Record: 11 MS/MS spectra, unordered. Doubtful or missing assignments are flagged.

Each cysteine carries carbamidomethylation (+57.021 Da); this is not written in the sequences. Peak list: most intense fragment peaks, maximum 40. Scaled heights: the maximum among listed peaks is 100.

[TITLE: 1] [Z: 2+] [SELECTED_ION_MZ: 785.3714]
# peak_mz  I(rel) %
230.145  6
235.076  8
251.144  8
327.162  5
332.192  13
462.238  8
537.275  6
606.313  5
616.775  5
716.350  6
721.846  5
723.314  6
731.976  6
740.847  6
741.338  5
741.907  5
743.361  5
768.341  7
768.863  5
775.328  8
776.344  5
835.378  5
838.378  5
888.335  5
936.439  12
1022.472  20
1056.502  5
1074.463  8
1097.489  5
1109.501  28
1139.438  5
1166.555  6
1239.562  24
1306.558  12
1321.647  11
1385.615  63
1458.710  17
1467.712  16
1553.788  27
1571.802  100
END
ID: ALFESSTNNN[Deamidated]KDTK
Est. probability: 40%
Lower-ranked matches: ALFESSTNN[Deamidated]NKDTK [5%]; ALFESSTN[Deamidated]NNKDTK [5%]; something else [50%]
The fragments leave the site open.
Peak identities for the first candidate: 332.192: b3+, 606.313: y5+, 740.847: y13-H2O++, 741.338: y13-NH3++, 1022.472: y9+, 1109.501: y10+, 1385.615: y12+

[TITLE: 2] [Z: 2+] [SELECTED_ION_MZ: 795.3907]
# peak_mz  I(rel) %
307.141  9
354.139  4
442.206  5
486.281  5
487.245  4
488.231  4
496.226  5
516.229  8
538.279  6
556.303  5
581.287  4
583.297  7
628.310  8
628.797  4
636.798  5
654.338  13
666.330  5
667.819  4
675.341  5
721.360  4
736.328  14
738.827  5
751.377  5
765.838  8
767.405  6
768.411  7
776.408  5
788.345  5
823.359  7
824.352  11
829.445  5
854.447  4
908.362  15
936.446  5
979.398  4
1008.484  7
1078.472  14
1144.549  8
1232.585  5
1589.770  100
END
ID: LGFQHALSPSASSCK
Est. probability: 99%
Share of listed intensity explained: 50%
Backbone bonds with an ion: 7 of 14
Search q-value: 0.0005
Species: Mus musculus
Cleavage: one end was not made by the enzyme
Order not fixed by the main ion series: L1-F3, P9-S13, C14-K15
Peak identities: 307.141: y2+, 583.297: b5+, 636.798: y12++, 654.338: b6+, 736.328: y7+, 767.405: b7+, 823.359: y8+, 854.447: b8+, 936.446: y9+, 1144.549: y11+, 1589.770: p+

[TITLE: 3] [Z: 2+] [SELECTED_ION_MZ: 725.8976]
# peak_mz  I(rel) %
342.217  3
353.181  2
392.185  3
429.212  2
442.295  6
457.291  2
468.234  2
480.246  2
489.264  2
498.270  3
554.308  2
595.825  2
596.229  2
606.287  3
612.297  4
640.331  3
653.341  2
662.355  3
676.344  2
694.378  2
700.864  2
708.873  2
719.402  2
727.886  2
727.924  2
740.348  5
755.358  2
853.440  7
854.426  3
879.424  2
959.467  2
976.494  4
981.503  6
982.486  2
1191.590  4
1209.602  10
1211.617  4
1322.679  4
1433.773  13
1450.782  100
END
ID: KLEVQLQDLQSK with a sodium ion in place of a proton (+21.982 Da) (unlocalised)
Est. probability: 90%
Species: Mus musculus
Peak identities: 480.246: b8-NH3++, 612.297: y5+, 653.341: y11-NH3++, 740.348: y6+, 853.440: y7+, 959.467: b8-NH3+, 976.494: b8+, 981.503: y8+, 1191.590: y10-H2O+, 1209.602: y10+, 1322.679: y11+, 1450.782: p+

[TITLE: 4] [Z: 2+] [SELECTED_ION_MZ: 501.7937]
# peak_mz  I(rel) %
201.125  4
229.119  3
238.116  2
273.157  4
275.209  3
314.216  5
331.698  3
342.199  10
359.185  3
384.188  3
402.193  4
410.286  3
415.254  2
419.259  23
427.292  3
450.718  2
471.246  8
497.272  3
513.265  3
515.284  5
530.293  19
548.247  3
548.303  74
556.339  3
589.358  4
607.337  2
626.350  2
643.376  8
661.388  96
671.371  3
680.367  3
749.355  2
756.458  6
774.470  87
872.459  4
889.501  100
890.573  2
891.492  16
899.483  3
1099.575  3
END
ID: LDLIESGKK
Est. probability: 99%
Share of listed intensity explained: 85%
Backbone bonds with an ion: 7 of 8
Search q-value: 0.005
Species: Mus musculus
Cleavage: one end was not made by the enzyme
Order not fixed by the main ion series: none
Peak identities: 201.125: a2+, 229.119: b2+, 273.157: internal-SGK, 275.209: y2+, 314.216: y3-H2O+, 342.199: b3+, 419.259: y4+, 471.246: internal-DLIE, 530.293: y5-H2O+, 548.303: y5+, 643.376: y6-H2O+, 661.388: y6+, 671.371: b6+, 756.458: y7-H2O+, 774.470: y7+, 872.459: y8-NH3+, 889.501: y8+

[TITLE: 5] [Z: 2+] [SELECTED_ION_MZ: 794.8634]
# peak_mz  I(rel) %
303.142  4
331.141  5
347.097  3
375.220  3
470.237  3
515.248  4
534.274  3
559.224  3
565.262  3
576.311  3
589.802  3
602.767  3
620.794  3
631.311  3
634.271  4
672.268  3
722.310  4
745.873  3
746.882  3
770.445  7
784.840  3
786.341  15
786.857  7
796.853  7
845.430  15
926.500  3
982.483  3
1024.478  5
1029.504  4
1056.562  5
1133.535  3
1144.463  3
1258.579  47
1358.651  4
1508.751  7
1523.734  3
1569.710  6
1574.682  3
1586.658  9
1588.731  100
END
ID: CAVPHSS[Phospho]PNLAEVK
Est. probability: 35%
Lower-ranked matches: CAVPHS[Phospho]SPNLAEVK [25%]; something else [40%]
The fragments leave the site open.
Peak identities for the first candidate: 331.141: b3+, 375.220: y3+, 565.262: b5+, 620.794: y11-H2O++, 634.271: b6-H2O+, 672.268: b12++, 745.873: p-H3PO4++, 770.445: y7+, 786.341: p-NH3++, 926.500: y9-H3PO4+, 1024.478: y9+, 1258.579: y11+

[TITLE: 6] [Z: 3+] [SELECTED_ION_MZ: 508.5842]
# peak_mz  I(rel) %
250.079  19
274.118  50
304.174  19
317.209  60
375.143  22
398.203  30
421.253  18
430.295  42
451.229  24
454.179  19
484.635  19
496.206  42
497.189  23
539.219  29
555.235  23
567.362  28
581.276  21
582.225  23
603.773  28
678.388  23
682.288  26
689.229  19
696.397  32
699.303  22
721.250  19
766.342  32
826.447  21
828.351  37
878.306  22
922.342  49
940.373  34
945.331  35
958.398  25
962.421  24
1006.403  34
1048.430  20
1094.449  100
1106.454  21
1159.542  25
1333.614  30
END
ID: not identified

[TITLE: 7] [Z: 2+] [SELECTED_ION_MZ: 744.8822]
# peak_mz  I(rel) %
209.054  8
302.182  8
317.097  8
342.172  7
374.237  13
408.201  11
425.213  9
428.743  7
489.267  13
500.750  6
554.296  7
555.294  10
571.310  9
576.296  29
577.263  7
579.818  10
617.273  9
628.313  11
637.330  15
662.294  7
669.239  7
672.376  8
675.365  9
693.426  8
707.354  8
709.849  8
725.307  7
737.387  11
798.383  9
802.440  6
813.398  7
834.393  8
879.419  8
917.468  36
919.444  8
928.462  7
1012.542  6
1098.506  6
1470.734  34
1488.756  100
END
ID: SQDKLNQVSN[Deamidated]NIK
Est. probability: 98%
Share of listed intensity explained: 52%
Backbone bonds with an ion: 7 of 12
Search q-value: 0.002
Species: Mus musculus
Order not fixed by the main ion series: S1-Q2, K4-L5, N6-Q7, N11-K13
Peak identities: 374.237: y3+, 489.267: y4+, 500.750: b9++, 554.296: b5-H2O+, 571.310: y10-NH3++, 576.296: y5+, 579.818: y10++, 637.330: y11++, 675.365: y6+, 917.468: y8+, 1012.542: y9-H2O+, 1098.506: b10-NH3+, 1488.756: p+

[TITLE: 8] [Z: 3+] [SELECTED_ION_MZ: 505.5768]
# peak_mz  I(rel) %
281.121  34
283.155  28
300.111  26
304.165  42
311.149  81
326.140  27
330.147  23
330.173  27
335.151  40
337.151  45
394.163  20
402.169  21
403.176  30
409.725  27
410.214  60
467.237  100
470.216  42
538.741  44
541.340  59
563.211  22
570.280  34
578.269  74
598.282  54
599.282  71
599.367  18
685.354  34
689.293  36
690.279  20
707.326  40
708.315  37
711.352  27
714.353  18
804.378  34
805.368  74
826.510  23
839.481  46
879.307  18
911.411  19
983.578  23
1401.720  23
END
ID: [Delta:H(2)C(2)]-HFVGMLPEKDCR
Est. probability: 65%
Lower-ranked matches: something else [35%]
Peak identities: 281.121: y4-NH3++, 283.155: a2+, 304.165: internal-FVG, 311.149: b2+, 335.151: y2+, 410.214: b3+, 467.237: b4+, 570.280: a5+, 578.269: y4+, 598.282: b5+, 689.293: y5-H2O+, 690.279: y5-NH3+, 707.326: y5+, 711.352: b6+, 804.378: y6+

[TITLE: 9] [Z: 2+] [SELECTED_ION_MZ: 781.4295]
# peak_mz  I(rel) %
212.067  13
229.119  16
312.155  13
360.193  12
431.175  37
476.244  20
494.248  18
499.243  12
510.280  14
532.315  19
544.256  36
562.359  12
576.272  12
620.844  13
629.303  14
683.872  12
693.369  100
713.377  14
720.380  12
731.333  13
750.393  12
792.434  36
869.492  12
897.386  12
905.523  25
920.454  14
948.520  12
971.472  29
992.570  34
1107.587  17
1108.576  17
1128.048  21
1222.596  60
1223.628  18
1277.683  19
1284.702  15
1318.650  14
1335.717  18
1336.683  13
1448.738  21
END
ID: LLLDDSLVSLFGNR
Est. probability: 90%
Share of listed intensity explained: 40%
Backbone bonds with an ion: 6 of 13
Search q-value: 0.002
Species: Mus musculus
Cleavage: one end was not made by the enzyme
Order not fixed by the main ion series: S9-R14
Peak identities: 431.175: internal-LDDS, 693.369: y6+, 792.434: y7+, 869.492: b8+, 905.523: y8+, 992.570: y9+, 1107.587: y10+, 1222.596: y11+, 1318.650: y12-NH3+

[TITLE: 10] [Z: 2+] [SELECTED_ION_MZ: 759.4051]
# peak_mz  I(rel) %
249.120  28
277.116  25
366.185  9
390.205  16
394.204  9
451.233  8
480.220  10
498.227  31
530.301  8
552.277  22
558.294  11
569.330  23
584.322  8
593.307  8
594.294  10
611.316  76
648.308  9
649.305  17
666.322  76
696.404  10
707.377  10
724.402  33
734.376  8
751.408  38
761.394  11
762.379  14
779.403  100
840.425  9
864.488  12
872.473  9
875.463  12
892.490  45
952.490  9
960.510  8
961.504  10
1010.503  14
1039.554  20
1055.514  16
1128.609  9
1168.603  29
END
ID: EFIPAPQGTNILFA
Est. probability: 80%
Lower-ranked matches: something else [20%]
Peak identities: 249.120: a2+, 277.116: b2+, 390.205: b3+, 530.301: a5+, 558.294: b5+, 840.425: b8+, 960.510: y9+, 1055.514: b10+, 1128.609: y11+, 1168.603: b11+

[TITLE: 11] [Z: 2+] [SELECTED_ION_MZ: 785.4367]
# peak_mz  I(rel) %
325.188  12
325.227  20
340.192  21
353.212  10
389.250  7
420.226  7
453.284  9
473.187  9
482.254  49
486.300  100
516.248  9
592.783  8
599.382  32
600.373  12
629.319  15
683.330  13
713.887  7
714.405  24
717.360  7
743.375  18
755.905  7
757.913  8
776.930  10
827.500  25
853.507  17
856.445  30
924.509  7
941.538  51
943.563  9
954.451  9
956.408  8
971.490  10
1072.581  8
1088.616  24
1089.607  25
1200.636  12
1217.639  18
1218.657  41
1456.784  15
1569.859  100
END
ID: [Delta:H(2)C(2)]-LGGVEFNIDLPNKK
Est. probability: 70%
Lower-ranked matches: something else [30%]
Peak identities: 340.192: internal-PNK, 353.212: b4+, 389.250: y3+, 482.254: b5+, 486.300: y4+, 599.382: y5+, 629.319: b6+, 714.405: y6+, 743.375: b7+, 776.930: p-NH3++, 827.500: y7+, 856.445: b8+, 924.509: y8-NH3+, 941.538: y8+, 954.451: b9-NH3+, 971.490: b9+, 1088.616: y9+, 1200.636: y10-NH3+, 1217.639: y10+, 1569.859: p+

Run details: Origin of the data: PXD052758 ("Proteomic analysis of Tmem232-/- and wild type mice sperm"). Sampled organism(s): Mus musculus. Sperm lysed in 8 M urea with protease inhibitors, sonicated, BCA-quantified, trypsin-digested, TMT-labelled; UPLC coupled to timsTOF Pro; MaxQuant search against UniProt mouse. The protease here was trypsin. Acquisition instrument: timsTOF Pro. These are deconvoluted peaks, so an ion of higher charge, the precursor included, can appear at its 1+ m/z.